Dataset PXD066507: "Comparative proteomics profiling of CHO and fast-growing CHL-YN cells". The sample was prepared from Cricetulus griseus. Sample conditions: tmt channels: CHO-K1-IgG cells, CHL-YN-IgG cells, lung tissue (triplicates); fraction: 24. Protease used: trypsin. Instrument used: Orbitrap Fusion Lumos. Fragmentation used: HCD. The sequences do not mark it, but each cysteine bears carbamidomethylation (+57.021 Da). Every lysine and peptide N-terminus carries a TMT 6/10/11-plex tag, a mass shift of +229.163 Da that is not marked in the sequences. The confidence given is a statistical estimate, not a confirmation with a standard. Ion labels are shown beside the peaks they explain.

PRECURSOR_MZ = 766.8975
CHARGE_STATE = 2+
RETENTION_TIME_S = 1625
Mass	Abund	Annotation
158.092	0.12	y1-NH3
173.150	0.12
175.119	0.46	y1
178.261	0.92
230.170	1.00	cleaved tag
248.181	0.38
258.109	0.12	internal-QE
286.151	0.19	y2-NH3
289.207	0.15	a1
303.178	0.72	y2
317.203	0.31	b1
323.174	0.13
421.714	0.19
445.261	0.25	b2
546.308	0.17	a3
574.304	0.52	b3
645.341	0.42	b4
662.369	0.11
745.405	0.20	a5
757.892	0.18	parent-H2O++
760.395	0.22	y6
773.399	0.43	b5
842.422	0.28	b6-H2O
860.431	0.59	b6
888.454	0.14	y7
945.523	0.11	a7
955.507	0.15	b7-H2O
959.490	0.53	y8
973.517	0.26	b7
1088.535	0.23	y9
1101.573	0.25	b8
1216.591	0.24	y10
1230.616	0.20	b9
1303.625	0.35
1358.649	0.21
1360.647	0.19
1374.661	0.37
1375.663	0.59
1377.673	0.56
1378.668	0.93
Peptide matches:
* SQEAQSLQEQR (confidence 99%)
PTMs: only the fixed ones; Elemental formula: C59[13C]4H106N19[15N]O24; Calculated monoisotopic mass: 1531.7793 Da; Precursor mass error: +0.7 ppm; Neutral mass: 1531.780 Da